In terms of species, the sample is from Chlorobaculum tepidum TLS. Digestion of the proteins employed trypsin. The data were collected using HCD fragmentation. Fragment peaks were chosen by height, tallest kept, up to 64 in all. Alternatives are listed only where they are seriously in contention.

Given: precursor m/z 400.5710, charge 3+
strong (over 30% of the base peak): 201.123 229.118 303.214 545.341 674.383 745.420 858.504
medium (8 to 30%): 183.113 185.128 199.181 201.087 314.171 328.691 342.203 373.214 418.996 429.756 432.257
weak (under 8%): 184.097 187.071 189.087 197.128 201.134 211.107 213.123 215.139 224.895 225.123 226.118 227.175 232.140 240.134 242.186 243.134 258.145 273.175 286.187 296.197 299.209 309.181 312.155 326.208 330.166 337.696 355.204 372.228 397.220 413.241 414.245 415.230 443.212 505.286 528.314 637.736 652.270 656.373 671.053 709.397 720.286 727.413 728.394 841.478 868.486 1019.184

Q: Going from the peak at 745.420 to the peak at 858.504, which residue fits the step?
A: The gap amounts to 113.084; the matching residue is leucine or isoleucine (L/I) at residue mass 113.084.

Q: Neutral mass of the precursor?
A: Neutral mass: 1198.691 Da; formula: (m/z − 1.00728) × 3.

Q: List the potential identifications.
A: LDILAEIEKR (99%)

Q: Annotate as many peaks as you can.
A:
y(2)+ 303.214
y(3)+ 432.257
y(4)+ 545.341
y(4)++ 273.175
y(5)+ 674.383
y(5)++ 337.696
y(6)+ 745.420
y(6)++ 373.214
y(7)+ 858.504
y(7)++ 429.756
b(2)+ 229.118
b(3)+ 342.203
y(2)-NH3+ 286.187
y(3)-H2O+ 414.245
y(3)-NH3+ 415.230
y(4)-NH3+ 528.314
y(5)-H2O+ 656.373
y(5)-H2O++ 328.691
y(6)-H2O+ 727.413
y(6)-NH3+ 728.394
y(7)-NH3+ 841.478
b(2)-H2O+ 211.107
a(2)+ 201.123
internal-LA 185.128
internal-IL-CO 199.181
internal-AE 201.087
internal-EI-CO 215.139
internal-EI-H2O 225.123
internal-IL 227.175
internal-EK-H2O 240.134
internal-EI 243.134
internal-EK 258.145
internal-LAE 314.171
internal-DILA 413.241
internal-AEIE 443.212

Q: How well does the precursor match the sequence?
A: We calculate m/z 400.5713, so the error is -0.8 ppm.